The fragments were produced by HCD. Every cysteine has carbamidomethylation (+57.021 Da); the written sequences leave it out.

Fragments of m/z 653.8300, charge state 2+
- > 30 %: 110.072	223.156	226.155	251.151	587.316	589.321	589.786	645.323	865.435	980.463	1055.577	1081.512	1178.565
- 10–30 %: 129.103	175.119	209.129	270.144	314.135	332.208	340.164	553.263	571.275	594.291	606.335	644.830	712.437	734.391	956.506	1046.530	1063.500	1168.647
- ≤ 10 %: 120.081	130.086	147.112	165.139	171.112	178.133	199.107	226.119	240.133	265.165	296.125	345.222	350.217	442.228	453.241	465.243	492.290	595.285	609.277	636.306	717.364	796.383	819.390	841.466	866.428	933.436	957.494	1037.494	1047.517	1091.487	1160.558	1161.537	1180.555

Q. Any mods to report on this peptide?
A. No, nothing to report.

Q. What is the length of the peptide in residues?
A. Residue count: 11.

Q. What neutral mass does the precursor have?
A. First m/z − 1.00728, then × 2: 1305.645 Da.

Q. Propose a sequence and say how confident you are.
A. KPTDMQNFGLR, probability 0.90

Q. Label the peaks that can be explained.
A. immonium F = 120.081, GL internal = 171.112, y1 = 175.119, PT internal = 199.107, b2-17 = 209.129, b2 = 226.155, PTD-18 internal = 296.125, PTD internal = 314.135, y3 = 345.222, b4 = 442.228, y4 = 492.290, y10^2+ = 589.786, y5 = 606.335, parent-18^2+ = 644.830, parent-17^2+ = 645.323, y6-17 = 717.364, y6 = 734.391, y7 = 865.435, y8 = 980.463, y9-18 = 1063.500, y9 = 1081.512, y10-18 = 1160.558, y10-17 = 1161.537, y10 = 1178.565

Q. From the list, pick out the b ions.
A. b2 and b4.